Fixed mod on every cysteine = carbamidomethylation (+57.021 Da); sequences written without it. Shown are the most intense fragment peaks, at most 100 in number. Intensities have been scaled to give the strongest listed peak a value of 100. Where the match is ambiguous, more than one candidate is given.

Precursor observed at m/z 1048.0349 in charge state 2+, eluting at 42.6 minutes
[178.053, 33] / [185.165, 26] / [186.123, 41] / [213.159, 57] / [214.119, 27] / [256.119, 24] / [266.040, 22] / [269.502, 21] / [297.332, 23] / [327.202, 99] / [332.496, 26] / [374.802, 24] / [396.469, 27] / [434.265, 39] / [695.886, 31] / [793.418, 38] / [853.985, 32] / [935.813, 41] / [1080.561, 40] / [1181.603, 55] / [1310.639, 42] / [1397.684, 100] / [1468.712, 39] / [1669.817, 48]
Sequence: LVNVSNASETSSLMVESVTK
Posterior probability: 0.99
Lower-ranked matches: n/a
Mods: none | Molecular formula: C87H151N23O34S | Theoretical neutral mass: 2094.0515 Da | Precursor mass error: +1.8 ppm | Bond coverage: 10 of 19 | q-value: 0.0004 | Source protein: Filamin-B isoform X1 (flnba, A0ABM3DS75) | Measured neutral mass: 2094.055 Da | Stretches of unproven order: L1-V2, S5-N6, S11-L13, M14-E16, S17-K20
Fragment ions: 1397.684 y13; 327.202 b3; 213.159 b2; 1181.603 y11; 1669.817 y16; 1310.639 y12; 186.123 internal VN-CO; 1080.561 y10; 434.265 y4; 1468.712 y14; 793.418 y7; 214.119 internal VN; 185.165 a2

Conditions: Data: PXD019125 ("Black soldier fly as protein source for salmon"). Sampled organism(s): Salmo salar. Conditions of this sample: material: skin mucus; time: 7 weeks of feeding. Digestion was done with trypsin. Spectra from Q Exactive, fragmentation method HCD.